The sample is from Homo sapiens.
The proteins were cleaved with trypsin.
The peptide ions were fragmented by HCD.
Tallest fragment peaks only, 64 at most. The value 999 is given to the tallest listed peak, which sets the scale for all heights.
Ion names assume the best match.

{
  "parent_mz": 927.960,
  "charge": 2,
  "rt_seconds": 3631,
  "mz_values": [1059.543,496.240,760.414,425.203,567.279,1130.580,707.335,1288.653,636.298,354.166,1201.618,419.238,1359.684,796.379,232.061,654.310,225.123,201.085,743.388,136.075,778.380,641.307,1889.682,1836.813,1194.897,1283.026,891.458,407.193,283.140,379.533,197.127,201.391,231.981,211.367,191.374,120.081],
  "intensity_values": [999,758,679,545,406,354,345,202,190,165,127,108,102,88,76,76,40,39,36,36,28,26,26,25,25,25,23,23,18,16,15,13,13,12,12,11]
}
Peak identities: 419.238 [y_3], 760.414 [y_6], 891.458 [y_7], 1059.543 [y_9], 1130.580 [y_10], 1201.618 [y_11], 1288.653 [y_12], 1359.684 [y_13], 225.123 [b_2], 354.166 [b_3], 425.203 [b_4], 496.240 [b_5], 567.279 [b_6], 654.310 [b_7], 796.379 [b_9], 743.388 [y_6-17], 407.193 [b_4-18], 636.298 [b_7-18], 707.335 [b_8-18], 778.380 [b_9-18], 197.127 [a_2], 201.085 [int(EA)], 641.307 [int(PAMPPF)], 120.081 [imm(F)]
Best match: (pyro)-QLEAAASAAPAMPPFPFR
Assignment confidence: almost certain
Chemical formula: C86H127N21O23S
Calculated monoisotopic mass: 1853.9134 Da
Source protein: PR domain zinc finger protein 14 (PRDM14, Q9GZV8)
Stretches of unproven order: Q1-L2, P10-A11, P13-F15, P16-R18